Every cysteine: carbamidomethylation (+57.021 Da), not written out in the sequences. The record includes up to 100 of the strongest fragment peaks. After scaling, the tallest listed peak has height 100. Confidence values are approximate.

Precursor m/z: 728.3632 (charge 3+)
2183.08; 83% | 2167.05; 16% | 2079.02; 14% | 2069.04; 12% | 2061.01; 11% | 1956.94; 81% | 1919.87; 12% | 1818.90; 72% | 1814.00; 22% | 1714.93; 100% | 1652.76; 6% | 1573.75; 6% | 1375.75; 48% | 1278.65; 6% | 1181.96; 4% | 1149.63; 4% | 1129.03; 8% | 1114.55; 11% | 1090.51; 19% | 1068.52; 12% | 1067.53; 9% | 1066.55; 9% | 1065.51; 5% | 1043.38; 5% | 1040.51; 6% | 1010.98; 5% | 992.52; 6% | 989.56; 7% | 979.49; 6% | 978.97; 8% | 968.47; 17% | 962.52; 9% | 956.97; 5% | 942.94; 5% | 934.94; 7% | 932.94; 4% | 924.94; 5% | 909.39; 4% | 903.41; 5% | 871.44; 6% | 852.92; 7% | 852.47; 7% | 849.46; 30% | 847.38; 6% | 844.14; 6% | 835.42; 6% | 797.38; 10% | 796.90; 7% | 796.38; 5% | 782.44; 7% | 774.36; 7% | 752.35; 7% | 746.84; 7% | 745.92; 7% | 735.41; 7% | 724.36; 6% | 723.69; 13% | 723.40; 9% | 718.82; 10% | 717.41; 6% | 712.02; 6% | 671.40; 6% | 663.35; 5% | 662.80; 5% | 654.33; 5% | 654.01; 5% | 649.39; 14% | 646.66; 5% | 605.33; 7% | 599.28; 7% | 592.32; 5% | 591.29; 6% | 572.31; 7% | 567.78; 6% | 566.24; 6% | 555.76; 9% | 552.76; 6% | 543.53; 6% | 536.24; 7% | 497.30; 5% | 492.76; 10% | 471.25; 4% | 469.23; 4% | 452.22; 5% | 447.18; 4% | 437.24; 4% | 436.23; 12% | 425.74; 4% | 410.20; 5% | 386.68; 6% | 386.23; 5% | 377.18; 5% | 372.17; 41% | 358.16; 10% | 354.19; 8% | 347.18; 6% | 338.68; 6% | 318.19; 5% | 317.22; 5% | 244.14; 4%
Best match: none found
Measured neutral mass: 2182.068 Da

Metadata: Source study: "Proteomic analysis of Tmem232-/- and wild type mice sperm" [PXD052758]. The origin of the sample is Mus musculus. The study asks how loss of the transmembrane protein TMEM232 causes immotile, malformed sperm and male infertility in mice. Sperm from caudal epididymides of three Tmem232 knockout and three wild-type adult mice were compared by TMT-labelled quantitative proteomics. Recorded for this sample: material: sperm from caudal epididymis; time: 8 weeks old; multiplexed genotypes: Tmem232 knockout and wild type. The proteins had been digested by trypsin. The measurements were made on timsTOF Pro. Fragment peaks have been charge-reduced to 1+ wherever their charge could be determined.